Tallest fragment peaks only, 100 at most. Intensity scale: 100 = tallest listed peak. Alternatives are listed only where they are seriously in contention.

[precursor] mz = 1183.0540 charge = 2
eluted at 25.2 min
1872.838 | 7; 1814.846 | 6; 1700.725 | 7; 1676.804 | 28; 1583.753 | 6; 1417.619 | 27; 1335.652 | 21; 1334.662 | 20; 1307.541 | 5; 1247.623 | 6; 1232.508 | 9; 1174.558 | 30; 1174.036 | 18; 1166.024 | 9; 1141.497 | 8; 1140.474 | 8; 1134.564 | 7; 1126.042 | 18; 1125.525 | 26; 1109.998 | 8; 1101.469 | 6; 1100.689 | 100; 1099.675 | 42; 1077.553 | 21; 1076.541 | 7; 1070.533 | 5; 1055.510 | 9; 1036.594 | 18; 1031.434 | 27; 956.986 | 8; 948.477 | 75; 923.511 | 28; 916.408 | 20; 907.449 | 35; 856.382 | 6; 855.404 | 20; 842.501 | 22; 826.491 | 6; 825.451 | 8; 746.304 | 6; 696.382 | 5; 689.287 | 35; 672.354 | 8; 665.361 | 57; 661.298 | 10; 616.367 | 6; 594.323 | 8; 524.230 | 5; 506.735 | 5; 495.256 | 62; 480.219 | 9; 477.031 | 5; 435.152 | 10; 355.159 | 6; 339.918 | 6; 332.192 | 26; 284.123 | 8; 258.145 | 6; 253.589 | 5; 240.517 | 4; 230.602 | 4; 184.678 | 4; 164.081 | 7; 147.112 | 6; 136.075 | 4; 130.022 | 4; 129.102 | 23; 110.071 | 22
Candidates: {"N(+0.98)SSYVHGGLDSNGKPADAVYGQK": "99%"}
Modified residues: deamidation on N1
Molecular formula: C101H153N29O37
Monoisotopic mass: 2364.0982 Da
Precursor error: -2.0 ppm
Backbone bonds with an ion: 15 of 22
From protein: Ras GTPase-activating protein-binding protein 1 (G3BP1, Q13283)
Location: 37-59
Protein's organism: Homo sapiens
Ions assigned: 110.07: imm. H, 129.10: y(1)-H2O+, 136.08: imm. Y, 147.11: y(1)+, 258.15: y(2)-NH3+, 284.12: internal PAD, 332.19: y(3)+, 355.16: internal PADA, 435.15: b(4)-H2O+, 495.26: y(4)+, 594.32: y(5)+, 665.36: y(6)+, 689.29: b(6)+, 746.30: b(7)+, 907.45: y(18)++, 916.41: b(9)+, 948.48: y(9)+, 956.99: y(19)++, 1031.43: b(10)+, 1101.47: b(22)-NH3++, 1110.00: b(22)++, 1125.53: y(22)++, 1174.04: p-H2O++, 1174.56: p-NH3++, 1232.51: b(12)+, 1247.62: y(12)+, 1334.66: y(13)+, 1417.62: b(14)+, 1676.80: y(17)+, 1700.73: b(17)+

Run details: Source species: Homo sapiens. Sample conditions: run type: fraction series; strain: MHCC97H; material: cells; health: hepatocellular carcinoma; method: Q Exactive, data-dependent LC-MS/MS. The fragmentation method was HCD.